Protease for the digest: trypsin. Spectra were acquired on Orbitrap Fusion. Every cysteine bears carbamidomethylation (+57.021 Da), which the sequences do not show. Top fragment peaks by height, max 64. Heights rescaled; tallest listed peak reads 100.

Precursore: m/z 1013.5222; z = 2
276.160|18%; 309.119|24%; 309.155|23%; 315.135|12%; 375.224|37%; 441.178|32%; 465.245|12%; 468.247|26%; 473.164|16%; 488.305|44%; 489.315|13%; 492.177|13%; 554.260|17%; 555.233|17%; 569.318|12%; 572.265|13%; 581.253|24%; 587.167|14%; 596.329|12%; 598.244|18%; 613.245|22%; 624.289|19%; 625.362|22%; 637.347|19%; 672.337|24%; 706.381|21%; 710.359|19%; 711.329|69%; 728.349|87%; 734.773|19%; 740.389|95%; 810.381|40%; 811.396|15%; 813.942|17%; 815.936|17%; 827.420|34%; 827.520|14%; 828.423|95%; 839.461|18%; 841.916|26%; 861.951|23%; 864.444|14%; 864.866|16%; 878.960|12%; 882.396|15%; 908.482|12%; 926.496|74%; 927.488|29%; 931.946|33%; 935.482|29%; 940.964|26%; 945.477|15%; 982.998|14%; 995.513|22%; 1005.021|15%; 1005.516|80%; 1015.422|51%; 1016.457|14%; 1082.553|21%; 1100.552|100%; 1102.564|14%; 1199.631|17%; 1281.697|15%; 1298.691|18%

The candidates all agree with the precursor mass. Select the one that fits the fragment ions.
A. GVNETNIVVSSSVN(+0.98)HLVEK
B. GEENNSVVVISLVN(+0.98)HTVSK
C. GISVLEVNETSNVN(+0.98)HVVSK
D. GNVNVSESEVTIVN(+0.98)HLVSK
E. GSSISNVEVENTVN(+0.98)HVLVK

Candidate A.

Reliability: confident
Fragment annotation: 1100.552 b11, 740.389 y6, 728.349 b7, 926.496 b9, 711.329 b7-NH3, 488.305 y4, 375.224 y3, 827.420 b8, 931.946 b18-NH3^2, 935.482 y17^2, 625.362 y5, 995.513 b10-H2O, 706.381 y13^2, 1082.553 b11-H2O, 710.359 b7-H2O, 598.244 b6-NH3, 839.461 y7, 276.160 y2, 1298.691 y12, 813.942 y15^2, 1199.631 y11, 1005.021 parent-NH3^2, 908.482 b9-H2O, 465.245 internal-VN(+0.98)HL